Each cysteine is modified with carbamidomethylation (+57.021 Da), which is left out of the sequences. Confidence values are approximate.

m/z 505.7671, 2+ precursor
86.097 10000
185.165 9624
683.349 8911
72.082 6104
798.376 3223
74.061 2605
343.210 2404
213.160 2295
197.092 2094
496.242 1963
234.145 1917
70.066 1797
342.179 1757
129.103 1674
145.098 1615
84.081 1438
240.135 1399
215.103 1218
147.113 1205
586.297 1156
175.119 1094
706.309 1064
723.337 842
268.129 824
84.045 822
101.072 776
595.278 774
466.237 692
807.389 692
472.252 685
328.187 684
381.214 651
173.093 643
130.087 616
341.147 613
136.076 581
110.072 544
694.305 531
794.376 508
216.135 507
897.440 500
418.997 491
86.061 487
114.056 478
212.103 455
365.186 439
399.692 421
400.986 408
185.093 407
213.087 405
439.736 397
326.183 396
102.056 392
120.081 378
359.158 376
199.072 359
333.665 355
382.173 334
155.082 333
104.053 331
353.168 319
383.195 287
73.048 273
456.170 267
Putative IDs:
1. LVDPNEPAR: almost certain
Elemental formula: C43H71N13O15 | Mass error: +0.4 ppm | Matched intensity: 64% | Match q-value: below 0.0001 | Taxon: Gibberella zeae | Neutral mass: 1009.520 Da | Order taken from the database: P7-A8
Peak assignments:
* 175.119 = y1
* 343.210 = y3
* 472.252 = y4
* 586.297 = y5
* 683.349 = y6
* 342.179 = y6++
* 798.376 = y7
* 399.692 = y7++
* 897.440 = y8
* 213.160 = b2
* 328.187 = b3
* 326.183 = y3-NH3
* 333.665 = y6-NH3++
* 185.165 = a2
* 185.093 = internal DP-CO
* 212.103 = internal PN
* 213.087 = internal DP
* 215.103 = internal VD
* 341.147 = internal PNE
* 456.170 = internal DPNE
* 70.066 = imm P
* 72.082 = imm V
* 84.045 = imm E-H2O
* 86.097 = imm L/I
* 102.056 = imm E

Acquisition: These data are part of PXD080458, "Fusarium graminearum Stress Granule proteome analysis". Sample organism: Fusarium graminearum. The protease used was trypsin. Run on Q Exactive.